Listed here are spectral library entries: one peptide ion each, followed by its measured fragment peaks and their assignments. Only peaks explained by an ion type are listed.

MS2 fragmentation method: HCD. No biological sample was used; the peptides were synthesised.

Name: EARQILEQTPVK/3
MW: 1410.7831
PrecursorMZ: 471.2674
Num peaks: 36
129.102 13 y1-H2O
130.086 9 y1-NH3
147.113 25 y1
169.134 17 PV-CO internal
173.092 4 a2
197.128 14 PV internal
215.139 8 LE-CO internal
234.122 12 b4-H2O 2+
240.098 9 EQ-H2O internal
243.132 8 LE internal
246.181 9 y2
258.108 5 EQ internal
298.176 5 TPV internal
299.669 5 b5 2+
325.224 5 y3-H2O
339.177 17 b3-H2O
343.234 100 y3
356.204 12 ARQ internal
357.187 12 b3
444.282 32 y4
457.252 13 a4
467.236 96 b4-H2O
485.246 51 b4
554.328 11 y5-H2O
555.316 19 y5-NH3
570.336 29 a5
572.340 26 y5
580.320 78 b5-H2O
598.330 70 b5
683.370 34 y6-H2O
693.405 15 b6-H2O
701.383 76 y6
711.415 14 b6
814.467 25 y7
822.446 5 b7-H2O
840.459 5 b7
Posterior probability: 99%

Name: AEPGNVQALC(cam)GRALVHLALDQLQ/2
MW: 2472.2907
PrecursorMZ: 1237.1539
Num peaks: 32
368.192 3 PGNV internal
388.219 4 y3
428.212 3 ALDQ internal
568.271 4 b6
616.330 5 y5
687.367 11 y6
800.462 8 y7
837.429 7 b16 2+
880.458 5 b9
893.975 13 b17 2+
929.492 21 b18 2+
937.509 29 y8
986.037 21 b19 2+
1003.045 3 y18 2+
1035.034 3 b20-NH3 2+
1036.583 7 y9
1043.549 37 b20 2+
1099.060 4 b21-NH3 2+
1107.579 35 b21 2+
1128.602 11 y21-NH3 2+
1137.117 100 y21 2+
1155.601 5 b22-NH3 2+
1164.125 62 b22 2+
1228.150 19 parent-H2O 2+
1228.646 43 parent-NH3 2+
1253.598 3 b12
1433.816 5 y13
1437.727 6 b14
1536.801 22 b15
1593.850 5 y14
1673.861 8 b16
1786.921 7 b17
Posterior probability: 99%

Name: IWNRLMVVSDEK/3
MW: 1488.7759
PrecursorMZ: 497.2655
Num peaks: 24
129.102 36 y1-H2O
130.086 18 y1-NH3
147.113 35 y1
159.091 11 imm. W
187.087 5 y3-H2O 2+
258.145 37 y2-H2O
272.175 13 a2
276.155 38 y2
285.661 5 b4 2+
300.172 6 b2
391.181 8 y3
457.227 5 WNR internal
478.214 30 y4
570.315 9 b4
577.282 26 y5
595.813 59 y10 2+
676.351 16 y6
679.845 4 y11-H2O 2+
680.344 8 y11-NH3 2+
683.402 9 b5
688.852 100 y11 2+
807.392 4 y7
814.441 13 b6
913.506 10 b7
Posterior probability: 99%

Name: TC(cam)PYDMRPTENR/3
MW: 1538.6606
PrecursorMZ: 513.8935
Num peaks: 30
112.086 5 imm. R-NH3
133.042 5 imm. C(cam)
136.075 15 imm. Y
158.092 4 y1-NH3
175.119 21 y1
199.107 3 PT internal
233.128 20 PY-CO internal
234.091 11 a2
261.123 5 PY internal
262.085 16 b2
272.133 4 y2-NH3
288.147 4 MR internal
289.161 22 y2
308.656 4 y5 2+
376.148 13 PYD internal
386.708 3 y6 2+
443.714 5 y7-NH3 2+
452.226 98 y7 2+
509.741 12 y8 2+
591.273 17 y9 2+
599.283 4 y5-NH3
616.304 35 y5
630.792 3 y10-H2O 2+
631.284 16 y10-NH3 2+
639.798 100 y10 2+
663.286 6 PYDMR internal
755.377 3 y6-NH3
886.418 5 y7-NH3
1001.437 7 y8-NH3
1164.500 6 y9-NH3
Posterior probability: 99%